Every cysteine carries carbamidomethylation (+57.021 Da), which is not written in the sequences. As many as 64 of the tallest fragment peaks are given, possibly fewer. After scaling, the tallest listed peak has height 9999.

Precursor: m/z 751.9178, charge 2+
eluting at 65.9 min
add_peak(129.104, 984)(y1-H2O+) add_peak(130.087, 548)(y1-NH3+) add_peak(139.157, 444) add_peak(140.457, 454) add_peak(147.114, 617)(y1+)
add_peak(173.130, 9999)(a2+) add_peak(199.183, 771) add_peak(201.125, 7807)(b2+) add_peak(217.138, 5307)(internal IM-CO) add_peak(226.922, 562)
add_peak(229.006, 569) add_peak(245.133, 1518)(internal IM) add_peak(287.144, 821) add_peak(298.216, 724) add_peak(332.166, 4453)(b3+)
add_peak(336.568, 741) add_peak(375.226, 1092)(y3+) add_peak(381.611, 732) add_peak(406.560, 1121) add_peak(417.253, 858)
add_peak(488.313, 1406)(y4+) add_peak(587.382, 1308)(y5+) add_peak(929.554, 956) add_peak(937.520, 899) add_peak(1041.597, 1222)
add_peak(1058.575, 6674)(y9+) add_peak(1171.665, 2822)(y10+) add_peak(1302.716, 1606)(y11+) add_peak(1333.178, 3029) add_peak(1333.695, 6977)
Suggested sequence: SIMIEDVQVLLDK [almost certain]
Chemical formula: C66H115N15O22S | Theoretical neutral mass: 1501.8062 Da | Mass error: +9.9 ppm | Matched intensity: 69% | Protein: Carboxypeptidase A2 (CPA2, P48052)

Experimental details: This one is from Homo sapiens. Fragment ions were generated by HCD.